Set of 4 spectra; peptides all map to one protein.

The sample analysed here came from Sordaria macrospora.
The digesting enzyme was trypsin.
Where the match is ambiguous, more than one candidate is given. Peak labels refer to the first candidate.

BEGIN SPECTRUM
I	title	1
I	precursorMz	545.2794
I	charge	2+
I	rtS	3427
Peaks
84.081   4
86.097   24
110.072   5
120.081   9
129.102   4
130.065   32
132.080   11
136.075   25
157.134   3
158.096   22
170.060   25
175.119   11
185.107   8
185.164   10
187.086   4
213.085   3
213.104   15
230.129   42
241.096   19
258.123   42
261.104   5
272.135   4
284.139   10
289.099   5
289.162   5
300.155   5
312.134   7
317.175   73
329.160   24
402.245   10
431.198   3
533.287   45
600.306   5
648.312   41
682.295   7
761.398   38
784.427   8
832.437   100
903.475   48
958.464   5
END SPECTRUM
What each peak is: [(175.119, "y1 +R"), (289.162, "y2 +N"), (402.245, "y3 +I"), (533.287, "y4 +M"), (648.312, "y5 +D"), (761.398, "y6 +L"), (832.437, "y7 +A"), (903.475, "y8 +A"), (258.123, "b2 +WA"), (329.160, "b3 +A"), (272.135, "y2-NH3"), (230.129, "a2"), (300.155, "ALD internal"), (431.198, "ALDM internal"), (86.097, "imm L/I")]
ID: WAALDMINR
Conf.: 99%
Lower-ranked matches: none

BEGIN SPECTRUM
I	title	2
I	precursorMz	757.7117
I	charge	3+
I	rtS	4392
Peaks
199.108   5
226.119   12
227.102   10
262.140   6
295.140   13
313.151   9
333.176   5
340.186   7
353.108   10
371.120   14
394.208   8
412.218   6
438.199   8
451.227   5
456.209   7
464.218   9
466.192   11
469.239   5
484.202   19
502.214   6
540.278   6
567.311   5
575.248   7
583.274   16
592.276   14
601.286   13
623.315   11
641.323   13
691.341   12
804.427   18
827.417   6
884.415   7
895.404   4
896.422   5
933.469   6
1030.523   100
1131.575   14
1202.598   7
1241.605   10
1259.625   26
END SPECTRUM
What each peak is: [(262.140, "y2 +DK"), (333.176, "y3 +A"), (464.218, "y4 +M"), (592.276, "y5 +Q"), (691.341, "y6 +V"), (804.427, "y7 +L"), (933.469, "y8 +E"), (1030.523, "y9 +P"), (1131.575, "y10 +T"), (1202.598, "y11 +A"), (1259.625, "y12 +G"), (502.214, "b5"), (601.286, "b6 +V"), (1241.605, "b14"), (575.248, "y5-NH3"), (394.208, "y7-NH3^2"), (827.417, "y17-NH3^2"), (371.120, "b4-H2O"), (484.202, "b5-H2O"), (583.274, "b6-H2O"), (199.108, "TP internal"), (226.119, "PGA internal"), (227.102, "PE internal"), (313.151, "PGAS internal"), (340.186, "PEL internal"), (412.218, "PGASV internal"), (469.239, "PGASVG internal"), (567.311, "PELVQ internal")]
ID: EDGSIVPGASVGATPELVQMADK
Conf.: 99%
Lower-ranked matches: none

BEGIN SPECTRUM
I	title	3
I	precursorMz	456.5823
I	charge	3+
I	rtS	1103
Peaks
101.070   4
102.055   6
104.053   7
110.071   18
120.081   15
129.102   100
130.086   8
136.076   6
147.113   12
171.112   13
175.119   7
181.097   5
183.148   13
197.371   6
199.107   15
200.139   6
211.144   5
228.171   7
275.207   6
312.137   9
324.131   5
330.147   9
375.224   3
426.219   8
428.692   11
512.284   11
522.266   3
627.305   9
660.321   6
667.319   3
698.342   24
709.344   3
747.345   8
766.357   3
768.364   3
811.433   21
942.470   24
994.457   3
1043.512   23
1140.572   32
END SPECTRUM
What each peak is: [(147.113, "y1 +K"), (375.224, "y3 +VE"), (512.284, "y4 +H"), (627.305, "y5 +D"), (698.342, "y6 +A"), (811.433, "y7 +L"), (942.470, "y8 +M"), (1043.512, "y9 +T"), (522.266, "y9^2"), (1140.572, "y10 +P"), (228.171, "b2 +KV"), (129.102, "y1-H2O"), (130.086, "y1-NH3"), (211.144, "b2-NH3"), (171.112, "PT-CO internal"), (181.097, "PT-H2O internal"), (199.107, "PT internal"), (312.137, "PTM-H2O internal"), (324.131, "ADH internal"), (330.147, "PTM internal"), (102.055, "imm E"), (104.053, "imm M"), (110.071, "imm H")]
ID: KVPTMLADHVEK
Conf.: 99%
Lower-ranked matches: none

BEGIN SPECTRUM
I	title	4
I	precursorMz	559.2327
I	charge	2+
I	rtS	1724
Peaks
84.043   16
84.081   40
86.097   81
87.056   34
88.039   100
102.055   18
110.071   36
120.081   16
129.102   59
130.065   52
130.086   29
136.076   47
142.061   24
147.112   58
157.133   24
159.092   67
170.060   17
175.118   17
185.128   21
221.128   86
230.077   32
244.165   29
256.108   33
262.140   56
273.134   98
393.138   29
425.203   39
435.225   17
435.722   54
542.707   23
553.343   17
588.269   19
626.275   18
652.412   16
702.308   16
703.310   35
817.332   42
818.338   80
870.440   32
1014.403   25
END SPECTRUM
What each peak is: [(147.112, "y1 +K"), (262.140, "y2 +D"), (425.203, "y3 +Y"), (588.269, "y4 +Y"), (702.308, "y5 +N"), (817.332, "y6 +D"), (129.102, "y1-H2O"), (130.086, "y1-NH3"), (87.056, "a1"), (273.134, "a2"), (393.138, "DNY internal"), (84.081, "imm K-NH3"), (88.039, "imm D"), (136.076, "imm Y"), (159.092, "imm W")]
ID: NWDNYYDK
Conf.: 99%
Lower-ranked matches: none

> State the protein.
Acetyl-CoA hydrolase (SMACR_09176, A0A8S8ZFY2).

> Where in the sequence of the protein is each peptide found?
KVPTMLADHVEK (52-63), WAALDMINR (88-96), EDGSIVPGASVGATPELVQMADK (156-178), NWDNYYDK (342-349).

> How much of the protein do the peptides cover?
Sequence coverage: 52/526 residues, 10%.